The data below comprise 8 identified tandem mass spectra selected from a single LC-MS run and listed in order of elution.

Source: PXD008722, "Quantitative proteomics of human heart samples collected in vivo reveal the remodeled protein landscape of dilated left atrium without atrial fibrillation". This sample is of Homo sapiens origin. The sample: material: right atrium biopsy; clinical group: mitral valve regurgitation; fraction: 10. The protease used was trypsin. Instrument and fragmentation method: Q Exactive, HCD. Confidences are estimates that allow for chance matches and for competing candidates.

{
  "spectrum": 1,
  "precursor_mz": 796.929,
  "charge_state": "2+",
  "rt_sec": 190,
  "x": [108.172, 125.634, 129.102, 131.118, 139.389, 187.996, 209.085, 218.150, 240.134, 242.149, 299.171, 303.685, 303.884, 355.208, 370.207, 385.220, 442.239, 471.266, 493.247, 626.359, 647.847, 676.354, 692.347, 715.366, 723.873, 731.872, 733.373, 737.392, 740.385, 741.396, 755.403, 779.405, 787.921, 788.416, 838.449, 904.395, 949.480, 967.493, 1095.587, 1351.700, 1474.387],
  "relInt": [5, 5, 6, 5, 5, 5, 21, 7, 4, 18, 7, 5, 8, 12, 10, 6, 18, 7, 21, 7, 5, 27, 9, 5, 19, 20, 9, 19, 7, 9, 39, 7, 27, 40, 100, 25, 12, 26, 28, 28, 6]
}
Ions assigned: {"218.150": "y2+ +AK", "355.208": "y3+ +H", "442.239": "y4+ +S", "741.396": "y7+ +GNK", "838.449": "y8+ +P", "967.493": "y9+ +E", "1095.587": "y10+ +K", "647.847": "y12++ +AQ", "1351.700": "y13+ +G", "676.354": "y13++", "740.385": "y14++ +Q", "242.149": "b2+ +IQ", "299.171": "b3+ +G", "370.207": "b4+ +A", "626.359": "b6+ +QK", "755.403": "b7+ +E", "723.873": "b14++", "129.102": "y1-H2O+", "949.480": "y9-H2O+", "731.872": "y14-NH3++", "737.392": "b7-H2O+", "715.366": "b14-NH3++", "787.921": "precursor-H2O++", "788.416": "precursor-NH3++", "385.220": "int GAQK"}
Proposed peptide: IQGAQKEPGNKSHAK 99%
Molecular formula: C67H113N23O22
Bond coverage: 12 of 14
Precursor neutral mass: 1591.843 Da

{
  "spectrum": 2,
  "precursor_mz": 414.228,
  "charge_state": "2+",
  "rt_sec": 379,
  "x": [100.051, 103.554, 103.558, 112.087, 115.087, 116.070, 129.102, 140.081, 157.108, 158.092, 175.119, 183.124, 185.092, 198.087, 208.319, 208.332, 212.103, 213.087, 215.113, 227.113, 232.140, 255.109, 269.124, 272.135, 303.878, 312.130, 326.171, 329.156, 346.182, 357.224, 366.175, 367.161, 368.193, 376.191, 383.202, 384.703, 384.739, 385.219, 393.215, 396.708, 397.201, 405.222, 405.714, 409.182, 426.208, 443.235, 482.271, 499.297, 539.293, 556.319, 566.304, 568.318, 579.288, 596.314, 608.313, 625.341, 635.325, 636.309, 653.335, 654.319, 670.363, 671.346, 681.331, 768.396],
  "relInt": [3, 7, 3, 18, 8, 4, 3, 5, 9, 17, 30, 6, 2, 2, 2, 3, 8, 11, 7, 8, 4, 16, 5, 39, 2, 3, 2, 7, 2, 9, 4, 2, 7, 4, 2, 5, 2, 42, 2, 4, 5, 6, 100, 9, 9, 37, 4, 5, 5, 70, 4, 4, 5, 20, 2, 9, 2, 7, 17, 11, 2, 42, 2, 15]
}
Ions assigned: {"175.119": "y1+ +R", "232.140": "y2+ +G", "346.182": "y3+ +N", "443.235": "y4+ +P", "556.319": "y5+ +L", "671.346": "y6+ +D", "272.135": "b2+ +RD", "385.219": "b3+ +L", "482.271": "b4+ +P", "596.314": "b5+ +N", "653.335": "b6+ +G", "157.108": "y1-H2O+", "158.092": "y1-NH3+", "215.113": "y2-NH3+", "329.156": "y3-NH3+", "426.208": "y4-NH3+", "539.293": "y5-NH3+", "654.319": "y6-NH3+", "255.109": "b2-NH3+", "368.193": "b3-NH3+", "579.288": "b5-NH3+", "635.325": "b6-H2O+", "636.309": "b6-NH3+", "357.224": "a3+", "568.318": "a5+", "625.341": "a6+", "405.222": "precursor-H2O++", "405.714": "precursor-NH3++", "212.103": "int PN", "269.124": "int PNG", "326.171": "int DLP", "112.087": "imm R-NH3"}
Proposed peptide: RDLPNGR 99%
Molecular formula: C33H58N14O11
Bond coverage: 6 of 6
Precursor neutral mass: 826.441 Da

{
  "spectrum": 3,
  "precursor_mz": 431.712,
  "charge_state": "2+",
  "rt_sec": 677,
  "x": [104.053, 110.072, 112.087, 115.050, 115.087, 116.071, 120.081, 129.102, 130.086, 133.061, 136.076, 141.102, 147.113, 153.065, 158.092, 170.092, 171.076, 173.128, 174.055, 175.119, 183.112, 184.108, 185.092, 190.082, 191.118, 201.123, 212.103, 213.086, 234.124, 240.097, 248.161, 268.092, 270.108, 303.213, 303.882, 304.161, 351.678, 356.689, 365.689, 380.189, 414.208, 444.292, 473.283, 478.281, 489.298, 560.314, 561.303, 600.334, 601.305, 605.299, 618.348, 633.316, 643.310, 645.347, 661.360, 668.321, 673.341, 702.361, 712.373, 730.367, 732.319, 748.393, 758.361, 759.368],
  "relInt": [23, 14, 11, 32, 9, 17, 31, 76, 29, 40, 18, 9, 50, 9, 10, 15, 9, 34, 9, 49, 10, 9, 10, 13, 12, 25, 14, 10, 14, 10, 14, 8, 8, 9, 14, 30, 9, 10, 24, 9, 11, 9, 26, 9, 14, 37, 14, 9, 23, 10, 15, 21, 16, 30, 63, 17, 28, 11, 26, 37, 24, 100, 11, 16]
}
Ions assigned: {"133.061": "y2+ +GG", "190.082": "y3+ +G", "601.305": "y7+", "673.341": "b6+", "730.367": "b7+ +G", "365.689": "b7++", "115.050": "y2-H2O+", "234.124": "a2+", "645.347": "a6+", "112.087": "imm R-NH3", "120.081": "imm F"}
Proposed peptide: NFRSPAGGG 90%
Molecular formula: C36H55N13O12
Bond coverage: 3 of 8
Precursor neutral mass: 861.409 Da

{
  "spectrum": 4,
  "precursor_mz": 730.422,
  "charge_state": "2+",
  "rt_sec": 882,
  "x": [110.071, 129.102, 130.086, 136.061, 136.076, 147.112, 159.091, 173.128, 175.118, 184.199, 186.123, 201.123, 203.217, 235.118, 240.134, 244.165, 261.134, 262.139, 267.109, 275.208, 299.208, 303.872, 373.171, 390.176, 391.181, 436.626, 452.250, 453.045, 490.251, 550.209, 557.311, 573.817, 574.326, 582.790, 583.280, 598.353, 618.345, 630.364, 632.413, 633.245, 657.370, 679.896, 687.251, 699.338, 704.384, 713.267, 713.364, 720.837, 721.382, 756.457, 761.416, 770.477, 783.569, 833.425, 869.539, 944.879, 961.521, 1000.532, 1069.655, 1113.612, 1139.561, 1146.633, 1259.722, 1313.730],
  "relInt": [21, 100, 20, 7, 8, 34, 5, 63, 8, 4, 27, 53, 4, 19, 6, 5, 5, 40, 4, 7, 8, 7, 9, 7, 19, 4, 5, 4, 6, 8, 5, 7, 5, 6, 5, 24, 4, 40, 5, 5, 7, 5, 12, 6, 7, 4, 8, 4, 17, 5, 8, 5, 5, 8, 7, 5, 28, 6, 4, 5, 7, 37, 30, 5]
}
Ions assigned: {"147.112": "y1+ +K", "262.139": "y2+ +D", "391.181": "y3+ +E", "490.251": "y4+ +V", "704.384": "y6+ +TL", "833.425": "y7+ +E", "961.521": "y8+ +K", "1146.633": "y10+ +GK", "573.817": "y10++", "1259.722": "y11+ +L", "630.364": "y11++", "679.896": "y12++ +V", "201.123": "b2+ +TV", "756.457": "b7+", "1069.655": "b10+ +TLV", "1313.730": "b12+ +ED", "657.370": "b12++", "129.102": "y1-H2O+", "130.086": "y1-NH3+", "373.171": "y3-H2O+", "173.128": "a2+", "186.123": "int GK", "299.208": "int LGK"}
Proposed peptide: TVLGKKETLVEDK 99%
Molecular formula: C64H114N16O22
Bond coverage: 10 of 12
Precursor neutral mass: 1458.829 Da

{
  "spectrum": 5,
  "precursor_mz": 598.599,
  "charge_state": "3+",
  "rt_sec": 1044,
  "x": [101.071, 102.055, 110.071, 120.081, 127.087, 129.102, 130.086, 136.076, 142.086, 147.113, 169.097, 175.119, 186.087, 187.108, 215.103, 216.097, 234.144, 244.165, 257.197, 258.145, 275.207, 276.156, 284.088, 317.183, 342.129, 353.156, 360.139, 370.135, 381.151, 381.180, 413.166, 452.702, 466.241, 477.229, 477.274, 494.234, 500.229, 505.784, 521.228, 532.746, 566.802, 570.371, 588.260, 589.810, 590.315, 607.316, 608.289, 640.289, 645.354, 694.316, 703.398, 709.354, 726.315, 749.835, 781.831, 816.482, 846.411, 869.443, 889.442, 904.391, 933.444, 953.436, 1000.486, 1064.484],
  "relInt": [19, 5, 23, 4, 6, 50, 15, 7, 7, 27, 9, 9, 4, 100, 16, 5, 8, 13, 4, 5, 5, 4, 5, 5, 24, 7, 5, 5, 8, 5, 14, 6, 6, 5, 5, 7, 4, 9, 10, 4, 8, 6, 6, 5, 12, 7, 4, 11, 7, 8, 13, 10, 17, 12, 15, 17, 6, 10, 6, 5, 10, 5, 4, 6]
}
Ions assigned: {"147.113": "y1+ +K", "234.144": "y2+ +S", "381.180": "y3+ +M(ox)", "709.354": "y6+ +SLQ", "846.411": "y7+ +H", "933.444": "y8+ +S", "1064.484": "y9+ +M", "532.746": "y9++", "640.289": "y11++ +SQ", "726.315": "y13++ +GD", "215.103": "b2+ +DV", "129.102": "y1-H2O+", "130.086": "y1-NH3+", "317.183": "y3-CH4SO+", "645.354": "y6-CH4SO+", "869.443": "y8-CH4SO+", "1000.486": "y9-CH4SO+", "588.260": "y10-NH3++", "608.289": "y11-CH4SO++", "694.316": "y13-CH4SO++", "781.831": "y14-NH3++", "187.108": "a2+", "186.087": "int QG", "216.097": "int SQ", "466.241": "int HSLQ", "101.071": "imm Q", "110.071": "imm H"}
Proposed peptide: DVQGDSQMSHSLQM(ox)SK 99%
Molecular formula: C70H116N22O29S2
Bond coverage: 10 of 15
Precursor neutral mass: 1792.775 Da

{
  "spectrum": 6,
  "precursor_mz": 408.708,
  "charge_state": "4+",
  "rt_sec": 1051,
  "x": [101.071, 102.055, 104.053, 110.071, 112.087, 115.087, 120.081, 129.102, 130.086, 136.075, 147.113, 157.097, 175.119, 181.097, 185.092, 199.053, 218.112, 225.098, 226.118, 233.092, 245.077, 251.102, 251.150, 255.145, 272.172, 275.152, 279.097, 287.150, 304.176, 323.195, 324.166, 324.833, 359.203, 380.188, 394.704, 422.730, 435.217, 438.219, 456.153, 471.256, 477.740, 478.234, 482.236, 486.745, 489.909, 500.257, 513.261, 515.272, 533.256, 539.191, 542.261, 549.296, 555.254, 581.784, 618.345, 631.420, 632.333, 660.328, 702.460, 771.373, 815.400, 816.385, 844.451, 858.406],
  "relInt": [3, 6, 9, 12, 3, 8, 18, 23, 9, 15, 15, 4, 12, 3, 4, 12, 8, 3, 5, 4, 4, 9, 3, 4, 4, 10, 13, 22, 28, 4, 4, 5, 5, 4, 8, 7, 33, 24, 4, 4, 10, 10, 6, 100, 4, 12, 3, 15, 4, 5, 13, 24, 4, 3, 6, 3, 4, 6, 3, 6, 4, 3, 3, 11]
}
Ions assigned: {"175.119": "y1+ +R", "272.172": "y2+ +P", "359.203": "y3+ +S", "394.704": "y7++", "438.219": "y8++ +S", "486.745": "y9++ +P", "324.833": "y9+++", "304.176": "b2+ +FR", "435.217": "b3+ +M", "218.112": "b3++", "660.328": "b5+ +PQ", "255.145": "y2-NH3+", "771.373": "y7-NH3+", "858.406": "y8-NH3+", "477.740": "y9-H2O++", "478.234": "y9-NH3++", "542.261": "y10-NH3++", "287.150": "b2-NH3+", "632.333": "a5+", "157.097": "int PS-CO", "185.092": "int PS", "226.118": "int PQ", "513.261": "int RMPQ", "101.071": "imm Q", "102.055": "imm E", "104.053": "imm M", "112.087": "imm R-NH3", "120.081": "imm F"}
Proposed peptide: FRMPQPSSGRESPR 99%
Molecular formula: C68H110N24O21S
Bond coverage: 8 of 13
Precursor neutral mass: 1630.803 Da

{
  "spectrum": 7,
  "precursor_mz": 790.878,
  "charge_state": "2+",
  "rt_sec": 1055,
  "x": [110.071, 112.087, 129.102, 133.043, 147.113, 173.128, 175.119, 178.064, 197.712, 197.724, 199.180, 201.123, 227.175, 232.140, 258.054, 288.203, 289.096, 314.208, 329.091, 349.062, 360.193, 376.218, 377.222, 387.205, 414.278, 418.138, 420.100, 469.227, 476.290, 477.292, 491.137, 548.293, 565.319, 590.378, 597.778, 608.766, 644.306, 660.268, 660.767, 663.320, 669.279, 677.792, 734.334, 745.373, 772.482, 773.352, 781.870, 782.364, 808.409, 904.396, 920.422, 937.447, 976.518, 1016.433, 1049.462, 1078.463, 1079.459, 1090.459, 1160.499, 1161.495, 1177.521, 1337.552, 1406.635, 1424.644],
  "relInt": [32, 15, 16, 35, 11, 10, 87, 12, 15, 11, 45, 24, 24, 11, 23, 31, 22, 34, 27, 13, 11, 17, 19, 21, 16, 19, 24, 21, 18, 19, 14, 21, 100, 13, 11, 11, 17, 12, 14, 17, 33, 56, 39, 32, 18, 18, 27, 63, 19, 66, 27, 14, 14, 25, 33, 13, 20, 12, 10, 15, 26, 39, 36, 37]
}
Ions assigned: {"175.119": "y1+ +R", "565.319": "y4+ +AYR", "808.409": "y6+ +QD", "937.447": "y7+ +E", "469.227": "y7++", "597.778": "y9++ +QE", "677.792": "y10++ +C(cam)", "734.334": "y11++ +L", "227.175": "b2+ +IL", "387.205": "b3+ +C(cam)", "644.306": "b5+ +QE", "773.352": "b6+ +E", "1016.433": "b8+ +QD", "1406.635": "b11+ +AYR", "548.293": "y4-NH3+", "663.320": "y5-NH3+", "920.422": "y7-NH3+", "1049.462": "y8-NH3+", "1177.521": "y9-NH3+", "1337.552": "y10-NH3+", "669.279": "y10-NH3++", "199.180": "a2+", "781.870": "precursor-H2O++", "782.364": "precursor-NH3++", "289.096": "int C(cam)Q", "418.138": "int C(cam)QE", "112.087": "imm R-NH3", "133.043": "imm C(cam)"}
Proposed peptide: ILC(cam)QEEQDAYRR 99%
Molecular formula: C65H105N21O23S
Bond coverage: 7 of 11
Precursor neutral mass: 1579.741 Da

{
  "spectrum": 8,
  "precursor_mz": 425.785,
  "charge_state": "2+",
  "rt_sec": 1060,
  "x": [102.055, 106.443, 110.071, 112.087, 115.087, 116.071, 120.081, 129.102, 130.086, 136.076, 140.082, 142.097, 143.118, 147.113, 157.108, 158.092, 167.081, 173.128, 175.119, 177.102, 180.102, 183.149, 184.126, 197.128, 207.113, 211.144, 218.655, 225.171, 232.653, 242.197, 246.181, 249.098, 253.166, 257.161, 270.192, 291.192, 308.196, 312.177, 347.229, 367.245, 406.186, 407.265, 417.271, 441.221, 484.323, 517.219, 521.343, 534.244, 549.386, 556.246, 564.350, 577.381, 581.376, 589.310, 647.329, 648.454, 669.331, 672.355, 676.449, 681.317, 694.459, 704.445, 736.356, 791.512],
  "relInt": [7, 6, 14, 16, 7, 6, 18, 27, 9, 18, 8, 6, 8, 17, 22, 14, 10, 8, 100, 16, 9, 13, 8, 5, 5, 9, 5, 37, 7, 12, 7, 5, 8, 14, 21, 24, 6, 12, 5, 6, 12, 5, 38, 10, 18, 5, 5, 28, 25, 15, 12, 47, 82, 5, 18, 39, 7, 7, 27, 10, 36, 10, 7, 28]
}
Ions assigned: {"175.119": "y1+ +R", "484.323": "y4+ +PIV", "581.376": "y5+ +P", "291.192": "y5++", "694.459": "y6+ +L", "270.192": "b2+ +RL", "367.245": "b3+ +P", "232.653": "b4++ +P", "577.381": "b5+ +I", "676.449": "b6+ +V", "157.108": "y1-H2O+", "158.092": "y1-NH3+", "257.161": "y2-NH3+", "564.350": "y5-NH3+", "253.166": "b2-NH3+", "242.197": "a2+", "549.386": "a5+", "648.454": "a6+", "417.271": "precursor-NH3++", "183.149": "int LP-CO", "211.144": "int LP", "308.196": "int LPP", "407.265": "int PPIV", "112.087": "imm R-NH3"}
Proposed peptide: RLPPIVR 95%
Molecular formula: C39H71N13O8
Bond coverage: 6 of 6
Precursor neutral mass: 849.555 Da